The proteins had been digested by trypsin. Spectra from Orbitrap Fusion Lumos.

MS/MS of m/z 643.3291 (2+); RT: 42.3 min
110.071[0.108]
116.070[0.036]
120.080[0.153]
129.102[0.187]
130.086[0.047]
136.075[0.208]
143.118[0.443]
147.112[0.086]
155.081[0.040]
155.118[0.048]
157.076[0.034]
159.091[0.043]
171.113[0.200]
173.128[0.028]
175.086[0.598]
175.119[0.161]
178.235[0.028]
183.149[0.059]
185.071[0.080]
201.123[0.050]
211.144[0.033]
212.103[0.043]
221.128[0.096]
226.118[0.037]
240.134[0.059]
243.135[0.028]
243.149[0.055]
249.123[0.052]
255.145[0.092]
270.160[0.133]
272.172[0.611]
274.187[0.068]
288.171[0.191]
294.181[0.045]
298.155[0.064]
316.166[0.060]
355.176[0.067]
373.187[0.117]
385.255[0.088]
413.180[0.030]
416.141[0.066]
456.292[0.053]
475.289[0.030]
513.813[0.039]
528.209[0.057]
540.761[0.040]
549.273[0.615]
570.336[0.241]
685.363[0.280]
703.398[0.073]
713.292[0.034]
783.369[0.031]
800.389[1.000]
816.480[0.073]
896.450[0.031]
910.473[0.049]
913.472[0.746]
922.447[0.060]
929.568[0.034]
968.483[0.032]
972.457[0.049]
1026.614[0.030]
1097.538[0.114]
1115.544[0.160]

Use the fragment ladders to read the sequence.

Taking the precursor at m/z 643.3291 with its charge of 2+, we get a neutral mass of 1284.644 Da.

The y ladder begins at 19.018 (water plus a proton) and is read from the C-terminus:
y1 175.119: +156.101 = R
y2 272.172: +97.053 = P
y3 385.255: +113.083 = L/I
y4 456.292: +71.037 = A
y5 570.336: +114.044 = N
y6 685.363: +115.027 = D
y7 800.389: +115.026 = D
y8 913.472: +113.083 = L/I
y? 1115.544: +202.072 = possibly A + M, or D + S
Going from the last y ion to the whole peptide (MH+): 170.11 = possibly A + V, or G + L/I

b ions read from the N-terminal end; the starting point is a proton (1.007):
b2 171.113: +170.106 = possibly A + V, or G + L/I
b? 373.187: +202.074 = possibly A + M, or D + S

What the steps support is [170.106][202.074]LDDNALPR; they leave the rest open. L = Leu or Ile.

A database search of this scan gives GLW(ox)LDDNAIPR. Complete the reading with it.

170.106 Da is GL, whose residues add up to 170.106.
202.074 Da is W(ox), whose residues add up to 202.074.
Peptide mass: 1284.646 Da (calculated).

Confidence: fairly high, 90%
Fragment matches: a_2 (143.12) | imm W (159.09) | b_2 (171.11) | y_1 (175.12) | internal IP-CO (183.15) | internal IP (211.14) | y_2-NH3 (255.15) | y_2 (272.17) | internal LW(ox)-CO (288.17) | internal LW(ox) (316.17) | b_3-H2O (355.18) | b_3 (373.19) | y_3 (385.26) | internal DDNA (416.14) | y_4 (456.29) | y_9-H2O 2+ (549.27) | y_5 (570.34) | y_6 (685.36) | y_7-NH3 (783.37) | y_7 (800.39) | y_8-NH3 (896.45) | y_8 (913.47) | y_9-H2O (1097.54) | y_9 (1115.54)